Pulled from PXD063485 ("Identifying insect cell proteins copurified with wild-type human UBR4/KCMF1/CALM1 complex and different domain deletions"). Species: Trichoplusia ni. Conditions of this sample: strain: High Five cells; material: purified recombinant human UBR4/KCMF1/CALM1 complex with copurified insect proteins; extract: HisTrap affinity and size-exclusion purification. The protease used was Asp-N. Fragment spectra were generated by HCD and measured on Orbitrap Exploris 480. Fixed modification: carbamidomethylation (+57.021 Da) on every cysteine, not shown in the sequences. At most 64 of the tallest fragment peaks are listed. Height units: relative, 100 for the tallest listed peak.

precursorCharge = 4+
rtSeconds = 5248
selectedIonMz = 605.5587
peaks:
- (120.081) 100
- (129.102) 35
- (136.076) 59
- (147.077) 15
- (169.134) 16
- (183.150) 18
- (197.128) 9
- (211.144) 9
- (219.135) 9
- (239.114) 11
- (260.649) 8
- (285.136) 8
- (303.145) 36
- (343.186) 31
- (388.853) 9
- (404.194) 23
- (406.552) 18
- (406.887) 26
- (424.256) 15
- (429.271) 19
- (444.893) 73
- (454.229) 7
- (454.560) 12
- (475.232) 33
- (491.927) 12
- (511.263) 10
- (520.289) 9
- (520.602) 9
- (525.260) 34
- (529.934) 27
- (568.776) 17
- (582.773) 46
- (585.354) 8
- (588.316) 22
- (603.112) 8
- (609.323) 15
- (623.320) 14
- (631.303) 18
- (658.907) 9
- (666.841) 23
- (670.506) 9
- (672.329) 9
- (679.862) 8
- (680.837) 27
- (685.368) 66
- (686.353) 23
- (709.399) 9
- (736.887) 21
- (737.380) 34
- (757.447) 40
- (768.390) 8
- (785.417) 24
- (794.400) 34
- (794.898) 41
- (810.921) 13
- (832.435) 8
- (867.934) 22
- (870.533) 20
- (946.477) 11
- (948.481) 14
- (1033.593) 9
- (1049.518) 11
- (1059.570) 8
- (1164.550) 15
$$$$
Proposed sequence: DPQKRGSEEHPVINFPLATHF (prob. 99%)
Modifications: none; Chemical formula: C109H163N31O32; Calculated mass: 2418.2080 Da; Precursor error: -1.0 ppm; Share of listed intensity explained: 54%; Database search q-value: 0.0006; Source protein: Single-stranded DNA-binding protein, mitochondrial (LOC113508427, A0A7E5X262); Taxon: Trichoplusia ni; Order taken from the database: D1-H10, H20-F21
Peak labels: 303.145 = y2, 404.194 = y3, 475.232 = y4, 588.316 = y5, 685.368 = y6, 343.186 = y6²⁺, 832.435 = y7, 946.477 = y8, 1059.570 = y9, 1164.550 = b10, 582.773 = b10²⁺, 388.853 = b10³⁺, 631.303 = b11²⁺, 680.837 = b12²⁺, 454.229 = b12³⁺, 737.380 = b13²⁺, 491.927 = b13³⁺, 794.400 = b14²⁺, 529.934 = b14³⁺, 867.934 = b15²⁺, 285.136 = y2-H2O, 672.329 = b12-NH3²⁺, 169.134 = int(PV-CO), 183.150 = int(PL-CO), 197.128 = int(PV), 211.144 = int(PL), 239.114 = int(TH), 424.256 = int(PVIN), 520.289 = int(PLATH), 120.081 = Imm-F, 794.898 = b14²⁺ iso1